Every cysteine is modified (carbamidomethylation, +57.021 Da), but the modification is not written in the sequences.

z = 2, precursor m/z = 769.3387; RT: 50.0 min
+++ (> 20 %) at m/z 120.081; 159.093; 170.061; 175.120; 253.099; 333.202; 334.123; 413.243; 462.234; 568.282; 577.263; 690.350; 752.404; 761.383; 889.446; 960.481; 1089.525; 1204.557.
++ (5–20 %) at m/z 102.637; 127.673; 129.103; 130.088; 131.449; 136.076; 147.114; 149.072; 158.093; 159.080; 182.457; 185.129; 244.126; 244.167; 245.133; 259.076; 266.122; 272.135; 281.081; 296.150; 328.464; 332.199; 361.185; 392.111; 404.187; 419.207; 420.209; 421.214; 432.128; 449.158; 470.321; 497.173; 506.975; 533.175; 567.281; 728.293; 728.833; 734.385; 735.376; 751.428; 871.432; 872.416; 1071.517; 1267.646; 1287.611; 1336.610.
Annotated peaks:
* 175.120 = y1+ +R
* 361.185 = y3+ +AD
* 462.234 = y4+ +T
* 577.263 = y5+ +D
* 690.350 = y6+ +L
* 761.383 = y7+ +A
* 889.446 = y8+ +Q
* 960.481 = y9+ +A
* 1089.525 = y10+ +E
* 1204.557 = y11+ +D
* 334.123 = b2+ +WM(ox)
* 158.093 = y1-NH3+
* 272.135 = y2-H2O+
* 871.432 = y8-H2O+
* 872.416 = y8-NH3+
* 1071.517 = y10-H2O+
* 185.129 = internal AL
* 159.093 = imm(W)
What it could be:
- WM(ox)DEAQALDTADR | secure, 99%
Mods: oxidation on M2
Elemental formula: C63H96N18O25S
Calculated monoisotopic mass: 1536.6515 Da
Precursor mass error: +7.4 ppm
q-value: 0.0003
From protein: N-alpha-acetyltransferase 15, NatA auxiliary subunit (NAA15, Q9BXJ9)
Protein positions: 430-442
Organism: Homo sapiens
Observed mass: 1536.663 Da
Residues the ladder does not order: W1-M2, A11-D12

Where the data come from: The biological source of the sample is Homo sapiens. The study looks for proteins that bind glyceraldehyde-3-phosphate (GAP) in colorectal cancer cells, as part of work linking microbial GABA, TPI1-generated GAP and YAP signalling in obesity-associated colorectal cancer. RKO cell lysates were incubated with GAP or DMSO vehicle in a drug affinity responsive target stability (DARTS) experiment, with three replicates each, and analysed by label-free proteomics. Recorded for this sample: strain: RKO; material: cell lysate; health: colorectal cancer; treatment: glyceraldehyde 3-phosphate. Protein digestion was performed with trypsin. Acquisition details: instrument Orbitrap Fusion Lumos, fragmentation HCD.